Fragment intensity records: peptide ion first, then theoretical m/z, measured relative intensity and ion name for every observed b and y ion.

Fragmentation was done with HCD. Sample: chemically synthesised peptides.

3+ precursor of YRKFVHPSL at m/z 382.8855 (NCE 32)
(110.0706,430) (immonium H)
(132.1019,160) (y1)
(219.1339,120) (y2)
(298.1712,50) (b4(2+))
(316.1867,150) (y3)
(320.1717,70) (b2)
(414.2423,10) (y7(2+))
(416.2348,999) (b6(2+))
(448.2667,100) (b3)
(464.7612,40) (b7(2+))
(508.2773,40) (b8(2+))
(595.3351,60) (b4)
(694.4035,80) (b5)
(831.4624,110) (b6)

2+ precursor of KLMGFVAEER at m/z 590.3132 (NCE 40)
(175.1190,436) (y1)
(242.1863,90) (b2)
(302.1585,51) (y5(2+))
(304.1616,525) (y2)
(373.2268,51) (b3)
(430.2483,13) (b4)
(433.2041,51) (y3)
(504.2412,192) (y4)
(577.3167,13) (b5)
(603.3097,179) (y5)
(750.3781,128) (y6)
(807.3995,602) (y7)
(938.4400,999) (y8)
(1051.5240,449) (y9)

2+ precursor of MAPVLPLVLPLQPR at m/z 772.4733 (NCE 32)
(203.0849,30) (b2)
(272.1717,30) (y2)
(300.1376,90) (b3)
(399.2061,120) (b4)
(512.2901,80) (b5)
(516.8318,60) (y9(2+))
(573.3739,30) (y10(2+))
(610.3671,170) (y5)
(671.4344,10) (y12(2+))
(723.4512,110) (y6)
(822.5196,80) (y7)
(935.6036,40) (y8)
(1032.6564,999) (y9)
(1145.7405,90) (y10)
(1244.8090,20) (y11)
(1341.8617,20) (y12)

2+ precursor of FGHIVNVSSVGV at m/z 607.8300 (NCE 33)
(118.0863,260) (y1)
(175.1077,999) (y2)
(274.1761,240) (y3)
(334.6794,110) (b6(2+))
(342.1561,440) (b3)
(361.2082,40) (y4)
(384.2136,270) (b7(2+))
(427.7296,80) (b8(2+))
(448.2402,60) (y5)
(455.2401,390) (b4)
(471.2456,60) (b9(2+))
(549.2905,10) (b11(2+))
(554.3085,440) (b5)
(668.3515,609) (b6)
(767.4199,789) (b7)
(854.4519,220) (b8)
(941.4839,519) (b9)
(1040.5524,70) (b10)
(1097.5739,110) (b11)